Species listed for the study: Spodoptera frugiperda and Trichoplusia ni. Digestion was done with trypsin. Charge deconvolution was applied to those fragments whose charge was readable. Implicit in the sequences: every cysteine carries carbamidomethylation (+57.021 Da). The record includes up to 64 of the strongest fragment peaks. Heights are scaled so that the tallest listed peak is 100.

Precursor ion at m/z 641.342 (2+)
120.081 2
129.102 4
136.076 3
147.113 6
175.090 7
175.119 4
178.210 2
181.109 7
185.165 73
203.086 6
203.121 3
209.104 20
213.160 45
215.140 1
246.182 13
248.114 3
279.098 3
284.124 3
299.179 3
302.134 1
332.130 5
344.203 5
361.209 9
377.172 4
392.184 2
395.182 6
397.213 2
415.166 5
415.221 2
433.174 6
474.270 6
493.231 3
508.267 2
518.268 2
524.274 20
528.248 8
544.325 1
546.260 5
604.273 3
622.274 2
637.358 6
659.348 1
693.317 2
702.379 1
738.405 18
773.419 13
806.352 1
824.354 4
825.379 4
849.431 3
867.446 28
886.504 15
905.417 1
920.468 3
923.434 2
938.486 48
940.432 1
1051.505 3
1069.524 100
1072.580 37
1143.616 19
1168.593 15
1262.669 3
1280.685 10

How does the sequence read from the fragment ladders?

Precursor at m/z 641.342 and 2+, hence neutral mass 1280.669 Da.

y ions read from the C-terminal end; the starting point is water plus a proton (19.018):
y1 147.113: +128.095 = K
y2 246.182: +99.069 = V
y3 361.209: +115.027 = D
y4 524.274: +163.065 = Y
y5 637.358: +113.084 = L/I
y6 738.405: +101.047 = T
y7 867.446: +129.041 = E
y8 938.486: +71.040 = A
y9 1069.524: +131.038 = M
y10 1168.593: +99.069 = V
From the final y ion to the full peptide (MH+): 113.08 = L/I

b series from the N-terminal end, starting value H+ (1.007):
b2 213.160: +212.153 = a gap that fits L/I + V (order open)
b3 344.203: +131.043 = M

Match = IVMAETIYDVK, mass (calc.) = 1280.669 Da. The steps do not tell L from I, so the letters chosen there are not shown by the ladders.

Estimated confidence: 99%
Ions assigned:
y1-H2O: 129.10
imm(Y): 136.08
y1: 147.11
int. MA-CO: 175.09
a2: 185.17
int. MA: 203.09
b2: 213.16
int. TI: 215.14
y2: 246.18
int. YD: 279.10
int. AET-H2O: 284.12
int. AET: 302.13
int. MAE: 332.13
b3: 344.20
y3: 361.21
int. IYD: 392.18
int. AETI: 415.22
int. MAET: 433.17
int. TIYD: 493.23
y4: 524.27
y5: 637.36
y6: 738.41
y7-H2O: 849.43
y7: 867.45
y8-H2O: 920.47
y8: 938.49
y9: 1069.52
y10: 1168.59